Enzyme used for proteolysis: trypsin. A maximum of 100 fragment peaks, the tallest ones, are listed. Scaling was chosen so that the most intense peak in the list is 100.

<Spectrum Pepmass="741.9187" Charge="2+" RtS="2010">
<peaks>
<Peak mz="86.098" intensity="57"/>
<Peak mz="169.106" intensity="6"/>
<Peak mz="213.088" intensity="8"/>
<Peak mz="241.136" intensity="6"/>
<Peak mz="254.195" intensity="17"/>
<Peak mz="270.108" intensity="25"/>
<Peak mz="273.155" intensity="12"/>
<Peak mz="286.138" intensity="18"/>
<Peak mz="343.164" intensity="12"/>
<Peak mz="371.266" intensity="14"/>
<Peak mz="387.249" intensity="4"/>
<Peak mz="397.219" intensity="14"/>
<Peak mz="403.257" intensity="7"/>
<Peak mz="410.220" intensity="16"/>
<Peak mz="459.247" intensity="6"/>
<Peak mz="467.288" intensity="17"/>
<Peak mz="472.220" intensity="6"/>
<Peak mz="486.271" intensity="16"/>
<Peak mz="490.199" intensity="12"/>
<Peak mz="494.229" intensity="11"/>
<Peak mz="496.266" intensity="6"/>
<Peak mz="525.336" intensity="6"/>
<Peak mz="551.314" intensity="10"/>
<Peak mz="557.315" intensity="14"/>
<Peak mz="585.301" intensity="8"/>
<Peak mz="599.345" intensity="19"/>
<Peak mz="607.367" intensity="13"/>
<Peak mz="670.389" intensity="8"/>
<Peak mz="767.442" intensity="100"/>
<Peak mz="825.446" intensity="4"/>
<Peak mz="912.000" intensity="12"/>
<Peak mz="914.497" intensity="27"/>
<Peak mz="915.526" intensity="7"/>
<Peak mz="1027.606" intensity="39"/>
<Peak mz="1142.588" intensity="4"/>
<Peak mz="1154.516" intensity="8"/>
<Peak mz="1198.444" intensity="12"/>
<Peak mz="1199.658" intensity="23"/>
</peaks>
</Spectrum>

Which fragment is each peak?
486.27 -> y4 | 599.35 -> y5 | 670.39 -> y6 | 767.44 -> y7 | 914.50 -> y8 | 1027.61 -> y9 | 1142.59 -> y10 | 1199.66 -> y11 | 551.31 -> b6-H2O | 286.14 -> int(IGD) | 86.10 -> imm. L/I

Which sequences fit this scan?
GLIGDLFPALDVPR 0.99

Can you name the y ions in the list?
y4, y5, y6, y7, y8, y9, y10 and y11.